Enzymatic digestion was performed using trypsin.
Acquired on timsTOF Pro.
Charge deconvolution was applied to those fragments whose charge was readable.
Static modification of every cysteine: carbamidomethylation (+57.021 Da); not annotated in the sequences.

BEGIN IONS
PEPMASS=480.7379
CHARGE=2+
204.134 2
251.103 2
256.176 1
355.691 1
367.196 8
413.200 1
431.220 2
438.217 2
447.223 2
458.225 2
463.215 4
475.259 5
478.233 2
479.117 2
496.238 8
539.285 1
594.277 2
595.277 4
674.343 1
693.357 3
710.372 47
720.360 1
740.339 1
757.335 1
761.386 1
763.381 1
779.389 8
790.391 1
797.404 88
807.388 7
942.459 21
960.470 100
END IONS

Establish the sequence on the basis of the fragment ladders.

The neutral mass calculated from the precursor m/z 480.7379 and charge 2+ is 959.461 Da.

y series, read from the C-terminus, starting from water plus a proton (19.018):
y2 204.134: +185.116 = maybe G + K; order not shown
y3 367.196: +163.062 = Y
y4 496.238: +129.042 = E
y(n) 710.372: +214.134 = maybe L/I + T; order not shown
y(n) 797.404: +87.032 = S
Last y -> MH+ (whole peptide): 163.06 = Y

Take a proton (1.007) as the start and read the b series from the N-terminus:
b2 251.103: +250.096 = maybe S + Y; order not shown
b(n) 594.277: +343.174 = a gap, not read here
b(n) 757.335: +163.058 = Y
Whole peptide (MH+, less water) minus the last b ion: 185.12 = maybe G + K; order not shown

From these steps alone: YS[214.134]EY[185.116].

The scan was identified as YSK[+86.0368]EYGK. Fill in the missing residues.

214.134 Da is K[+86.0368], whose residues add up to 214.132.
185.116 Da is GK, whose residues add up to 185.116.
Calculated mass 959.460 Da; observed 959.461 Da.

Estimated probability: 90%
Fragment annotation: p (960.470), y6 (797.404), y5 (710.372), y4 (496.238), y6-H2O (779.389), y3 (367.196), y5-NH3 (693.357), b3-H2O (447.223), b2 (251.103), y4-H2O (478.233), y2 (204.134), b4 (594.277), b5 (757.335), y5^2+ (355.691)